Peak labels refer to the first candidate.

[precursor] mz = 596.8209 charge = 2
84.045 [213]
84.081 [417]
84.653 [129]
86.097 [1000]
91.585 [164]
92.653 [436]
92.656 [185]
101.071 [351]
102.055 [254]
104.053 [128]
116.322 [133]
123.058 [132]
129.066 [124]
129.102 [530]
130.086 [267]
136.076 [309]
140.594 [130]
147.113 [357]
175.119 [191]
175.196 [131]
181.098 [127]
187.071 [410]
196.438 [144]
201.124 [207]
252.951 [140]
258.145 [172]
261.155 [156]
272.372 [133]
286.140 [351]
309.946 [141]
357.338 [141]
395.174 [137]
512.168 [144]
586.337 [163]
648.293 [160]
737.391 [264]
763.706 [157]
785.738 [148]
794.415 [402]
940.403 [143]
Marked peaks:
84.045,immonium E-H2O
84.081,immonium K-NH3
86.097,immonium L/I
102.055,a1
129.102,y1-H2O
130.086,y1-NH3
147.113,y1
187.071,b2
258.145,a3
261.155,y2
286.140,b3
737.391,y6
794.415,y7
Candidates:
- EGVIGPELHNK (confidence 0.98)
Modified residues: none
Elemental formula: C52H85N15O17
Theoretical neutral mass: 1191.6248 Da
Explained intensity: 51%
Backbone bonds with an ion: 6 of 10
Protein match: Plectin b (LOC115567390, A0A671WSJ2)
Location: 2801-2811
Residues the ladder does not order: E1-G2, P6-H9

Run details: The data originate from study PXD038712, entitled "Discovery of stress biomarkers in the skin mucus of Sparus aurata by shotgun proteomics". Biological source: Sparus aurata. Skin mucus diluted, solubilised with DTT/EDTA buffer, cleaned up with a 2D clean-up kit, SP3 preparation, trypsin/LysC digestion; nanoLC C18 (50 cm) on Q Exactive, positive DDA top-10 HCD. Experimental condition: material: skin mucus; treatment: hypoxia. The sample was digested using trypsin. Instrument | Q Exactive.